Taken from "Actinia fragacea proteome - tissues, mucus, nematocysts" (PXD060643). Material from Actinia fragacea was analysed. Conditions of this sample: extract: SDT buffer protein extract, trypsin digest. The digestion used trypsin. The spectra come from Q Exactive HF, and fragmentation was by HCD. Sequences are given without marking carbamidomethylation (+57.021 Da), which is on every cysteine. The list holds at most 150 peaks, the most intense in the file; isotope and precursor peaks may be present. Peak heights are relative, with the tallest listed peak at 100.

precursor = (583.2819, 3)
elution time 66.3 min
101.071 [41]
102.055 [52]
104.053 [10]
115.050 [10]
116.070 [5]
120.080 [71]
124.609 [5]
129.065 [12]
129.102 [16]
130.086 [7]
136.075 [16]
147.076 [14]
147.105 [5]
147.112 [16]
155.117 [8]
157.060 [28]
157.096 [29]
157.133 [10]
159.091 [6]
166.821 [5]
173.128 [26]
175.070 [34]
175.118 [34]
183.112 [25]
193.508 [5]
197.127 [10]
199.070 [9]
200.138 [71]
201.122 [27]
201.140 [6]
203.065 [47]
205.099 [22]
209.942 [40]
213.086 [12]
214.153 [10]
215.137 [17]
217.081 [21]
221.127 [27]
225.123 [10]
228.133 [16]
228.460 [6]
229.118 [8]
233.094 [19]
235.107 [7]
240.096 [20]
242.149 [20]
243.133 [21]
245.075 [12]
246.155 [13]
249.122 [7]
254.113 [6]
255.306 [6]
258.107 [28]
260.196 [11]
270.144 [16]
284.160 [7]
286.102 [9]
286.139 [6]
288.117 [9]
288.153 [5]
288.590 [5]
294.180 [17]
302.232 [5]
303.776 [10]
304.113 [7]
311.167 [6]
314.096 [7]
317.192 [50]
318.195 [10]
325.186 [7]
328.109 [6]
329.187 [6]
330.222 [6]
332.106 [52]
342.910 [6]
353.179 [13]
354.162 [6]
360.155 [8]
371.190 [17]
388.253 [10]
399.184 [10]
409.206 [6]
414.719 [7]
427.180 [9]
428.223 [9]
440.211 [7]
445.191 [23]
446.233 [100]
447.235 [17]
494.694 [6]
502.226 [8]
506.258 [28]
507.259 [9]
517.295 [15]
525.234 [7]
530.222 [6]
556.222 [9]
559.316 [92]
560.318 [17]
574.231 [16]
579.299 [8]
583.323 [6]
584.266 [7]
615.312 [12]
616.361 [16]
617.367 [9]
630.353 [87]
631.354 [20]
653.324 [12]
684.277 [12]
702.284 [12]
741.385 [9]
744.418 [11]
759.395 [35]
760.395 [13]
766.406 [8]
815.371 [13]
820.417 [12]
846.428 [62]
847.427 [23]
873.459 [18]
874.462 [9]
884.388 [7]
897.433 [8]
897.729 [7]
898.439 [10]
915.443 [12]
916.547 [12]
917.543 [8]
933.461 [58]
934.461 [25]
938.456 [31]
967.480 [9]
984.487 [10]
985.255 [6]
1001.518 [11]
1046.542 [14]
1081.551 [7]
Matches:
1. SDELEQLSSEALEAAR	0.99
Monoisotopic mass: 1746.8272 Da
Precursor error: -1.9 ppm
Matched intensity: 57%
Observed mass: 1746.824 Da
Termini: one end was not made by the enzyme
Residues the ladder does not order: S1-D2
Marked peaks: 101.071 imm Q, 102.055 imm E, 173.128 int. LS-CO, 175.070 a2, 175.118 y1, 183.112 int. LS-H2O, 199.070 int. SE-H2O, 201.122 int. LS, 203.065 b2, 214.153 int. QL-CO, 215.137 int. EL-CO, 217.081 int. SE, 225.123 int. EL-H2O, 240.096 int. EQ-H2O, 242.149 int. QL, 243.133 int. EL, 245.075 int. DE, 246.155 y2, 258.107 int. EQ, 270.144 int. LSS-H2O, 286.102 int. SSE-H2O, 288.117 int. SEA, 288.153 int. LSS, 304.113 int. SSE, 314.096 b3-H2O, 317.192 y3, 318.195 y3 13C, 332.106 b3, 353.179 int. LEQ-H2O, 371.190 int. LEQ, 427.180 b4-H2O, 428.223 y4-H2O, 445.191 b4, 446.233 y4, 447.235 y4 13C, 556.222 b5-H2O, 559.316 y5, 560.318 y5 13C, 574.231 b5, 630.353 y6, 631.354 y6 13C, 684.277 b6-H2O, 702.284 b6, 741.385 y7-H2O, 759.395 y7, 760.395 y7 13C, 815.371 b7, 846.428 y8, 847.427 y8 13C, 884.388 b8-H2O, 915.443 y9-H2O, 933.461 y9, 934.461 y9 13C, 1046.542 y10